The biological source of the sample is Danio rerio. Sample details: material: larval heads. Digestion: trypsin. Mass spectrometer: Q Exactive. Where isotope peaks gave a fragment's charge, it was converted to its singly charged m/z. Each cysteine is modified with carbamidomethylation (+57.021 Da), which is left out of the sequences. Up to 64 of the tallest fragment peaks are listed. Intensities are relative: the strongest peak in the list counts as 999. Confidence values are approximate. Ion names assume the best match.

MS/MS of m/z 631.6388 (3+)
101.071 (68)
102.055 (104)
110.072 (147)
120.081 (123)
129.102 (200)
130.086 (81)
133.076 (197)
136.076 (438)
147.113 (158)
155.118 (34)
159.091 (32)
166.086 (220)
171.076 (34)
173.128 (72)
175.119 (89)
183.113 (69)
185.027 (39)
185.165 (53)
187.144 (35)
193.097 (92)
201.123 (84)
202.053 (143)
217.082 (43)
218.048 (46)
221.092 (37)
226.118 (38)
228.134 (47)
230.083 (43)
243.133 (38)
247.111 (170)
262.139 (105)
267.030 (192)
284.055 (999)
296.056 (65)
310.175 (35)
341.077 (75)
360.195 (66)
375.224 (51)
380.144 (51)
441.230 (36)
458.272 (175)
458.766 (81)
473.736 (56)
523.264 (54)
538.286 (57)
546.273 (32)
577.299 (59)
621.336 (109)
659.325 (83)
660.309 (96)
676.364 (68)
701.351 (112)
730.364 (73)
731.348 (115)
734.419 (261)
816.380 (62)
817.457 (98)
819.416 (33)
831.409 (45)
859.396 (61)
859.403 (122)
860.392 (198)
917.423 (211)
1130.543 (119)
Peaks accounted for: 101.071: a(1), 102.055: E immonium, 110.072: H immonium, 129.102: y(1)-H2O, 130.086: y(1)-NH3, 136.076: Y immonium, 147.113: y(1), 226.118: b(2), 262.139: y(2), 375.224: y(3), 380.144: int. TDY, 538.286: y(4), 659.325: b(7)-H2O, 660.309: b(7)-NH3, 701.351: y(5), 730.364: b(8)-H2O, 731.348: b(8)-NH3, 816.380: y(6), 859.403: b(9)-H2O, 860.392: b(9)-NH3, 917.423: y(7)
Leading candidate: QPIHSGGAEVTDYYIDK (confidence 0.99)
Modifications: none; Formula: C84H125N21O29; Monoisotopic mass: 1891.8952 Da; Mass error: -0.3 ppm; Matched intensity: 37%; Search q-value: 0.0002; Residues the ladder does not order: Q1-P2, I3-V10